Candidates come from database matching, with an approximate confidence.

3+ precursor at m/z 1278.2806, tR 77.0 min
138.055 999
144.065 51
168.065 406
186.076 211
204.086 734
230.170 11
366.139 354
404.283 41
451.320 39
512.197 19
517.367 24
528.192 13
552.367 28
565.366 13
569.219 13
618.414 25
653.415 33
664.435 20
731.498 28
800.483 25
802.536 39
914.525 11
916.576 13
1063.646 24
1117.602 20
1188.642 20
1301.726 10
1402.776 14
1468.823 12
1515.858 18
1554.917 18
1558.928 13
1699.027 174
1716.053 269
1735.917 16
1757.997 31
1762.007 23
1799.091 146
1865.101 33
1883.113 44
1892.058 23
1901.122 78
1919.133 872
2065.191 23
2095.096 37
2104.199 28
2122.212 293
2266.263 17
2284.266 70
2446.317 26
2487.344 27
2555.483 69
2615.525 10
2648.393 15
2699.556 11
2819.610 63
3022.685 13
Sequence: (tmtpro)-VLTLANFTTK(tmtpro), glycosylated (about 2117 Da of glycan, composition uncertain)
How sure: highly likely, 90%
Observed mass: 3831.820 Da
Explained peaks: ox HexNAc fragment at 138.055; ox HexNAc fragment at 144.065; ox HexNAc-2H2O at 168.065; ox HexNAc-H2O at 186.076; ox HexNAc at 204.086; ox HexHexNAc at 366.139; b1 at 404.283; y1 at 451.320; b2 at 517.367; ox Hex2HexNAc at 528.192; y2 at 552.367; b3 at 618.414; y3 at 653.415; b4 at 731.498; y4 at 800.483; b5 at 802.536; y5 at 914.525; b6 at 916.576; b7 at 1063.646; Y0 at 1716.053; Y1 at 1919.133; Y2 at 2122.212; Y3 at 2284.266; Y4 at 2446.317

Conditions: Biological source: Rattus norvegicus. Proteolysis was carried out with trypsin. Data acquired on Q Exactive HF.